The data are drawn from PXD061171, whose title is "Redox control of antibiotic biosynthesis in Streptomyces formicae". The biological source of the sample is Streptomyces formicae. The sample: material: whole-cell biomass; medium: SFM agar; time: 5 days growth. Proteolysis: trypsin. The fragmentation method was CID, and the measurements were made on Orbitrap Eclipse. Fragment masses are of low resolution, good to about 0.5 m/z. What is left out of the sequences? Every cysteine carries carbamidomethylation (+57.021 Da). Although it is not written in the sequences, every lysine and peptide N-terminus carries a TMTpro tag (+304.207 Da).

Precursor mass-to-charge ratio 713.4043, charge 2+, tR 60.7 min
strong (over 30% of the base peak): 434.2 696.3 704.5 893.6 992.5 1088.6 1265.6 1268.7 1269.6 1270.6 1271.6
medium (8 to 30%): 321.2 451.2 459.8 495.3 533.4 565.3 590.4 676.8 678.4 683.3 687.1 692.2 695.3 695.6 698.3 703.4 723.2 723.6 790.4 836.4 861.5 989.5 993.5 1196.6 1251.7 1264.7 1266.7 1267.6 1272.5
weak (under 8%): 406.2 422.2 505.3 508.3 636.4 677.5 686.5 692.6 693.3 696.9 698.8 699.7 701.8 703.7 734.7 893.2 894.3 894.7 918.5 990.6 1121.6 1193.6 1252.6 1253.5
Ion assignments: y4 (508.3) | y5 (565.3) | y6 (636.4) | y7 (723.2) | y8 (836.4) | y9 (893.6) | y10 (992.5) | b1 (434.2) | b2 (533.4) | b3 (590.4) | b4 (703.4) | b5 (790.4) | b6 (861.5) | b7 (918.5) | b8 (989.5) | b9 (1088.6) | b10 (1251.7) | y2-17 (321.2) | a1 (406.2) | a2 (505.3) | prec-18^2 (704.5) | b8 iso1 (990.6) | y10 iso1 (993.5) | b10 iso1 (1252.6)
Top hit: EVGLSAGAVYR
Assignment confidence: 99%
Modifications: only the fixed ones; Formula: C57[13C]7H105N15[15N]2O19; Share of listed intensity explained: 36%; From protein: Transcriptional regulator, TetR family (KY5_0366c, A0A291Q1L8); Protein positions: 40-50; Measured neutral mass: 1424.794 Da; Order not fixed by the main ion series: none